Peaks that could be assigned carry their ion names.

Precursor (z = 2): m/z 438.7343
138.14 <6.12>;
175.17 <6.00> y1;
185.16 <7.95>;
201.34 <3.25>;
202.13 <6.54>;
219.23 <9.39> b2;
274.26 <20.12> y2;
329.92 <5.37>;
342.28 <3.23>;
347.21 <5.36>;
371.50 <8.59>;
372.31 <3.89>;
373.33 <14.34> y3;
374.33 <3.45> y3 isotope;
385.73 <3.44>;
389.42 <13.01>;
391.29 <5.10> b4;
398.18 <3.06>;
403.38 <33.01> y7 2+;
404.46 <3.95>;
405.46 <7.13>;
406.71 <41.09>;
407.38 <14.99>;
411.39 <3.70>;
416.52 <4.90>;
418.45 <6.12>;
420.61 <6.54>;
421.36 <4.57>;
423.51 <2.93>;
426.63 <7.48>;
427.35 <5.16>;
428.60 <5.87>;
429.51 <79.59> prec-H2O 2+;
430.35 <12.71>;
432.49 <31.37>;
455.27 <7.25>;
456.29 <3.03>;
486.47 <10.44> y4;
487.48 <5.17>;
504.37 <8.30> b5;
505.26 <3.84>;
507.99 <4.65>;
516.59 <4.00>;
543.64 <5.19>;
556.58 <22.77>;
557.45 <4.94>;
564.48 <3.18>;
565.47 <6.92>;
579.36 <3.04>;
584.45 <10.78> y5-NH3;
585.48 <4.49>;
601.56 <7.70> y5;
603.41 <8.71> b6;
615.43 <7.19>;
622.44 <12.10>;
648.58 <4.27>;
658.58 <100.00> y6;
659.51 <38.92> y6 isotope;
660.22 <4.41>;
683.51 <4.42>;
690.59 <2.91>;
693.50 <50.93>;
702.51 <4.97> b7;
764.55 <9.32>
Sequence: AM[+15.9949]GDLVVR - 99%
Calculated mass: 875.4535 Da
Intensity explained: 47%
Bonds covered: 7 of 7
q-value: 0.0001
Neutral mass: 875.454 Da

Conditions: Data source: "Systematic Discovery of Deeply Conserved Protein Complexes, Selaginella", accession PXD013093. The sample was sourced from Selaginella moellendorffii. Sample conditions: run type: fraction series; material: green tissue; extract: native protein extract, size exclusion chromatography; fraction: SEC fraction 20. Protein digestion was performed with trypsin. The mass spectrometer was Orbitrap Fusion Lumos. Fragment m/z values are accurate only to about 0.5.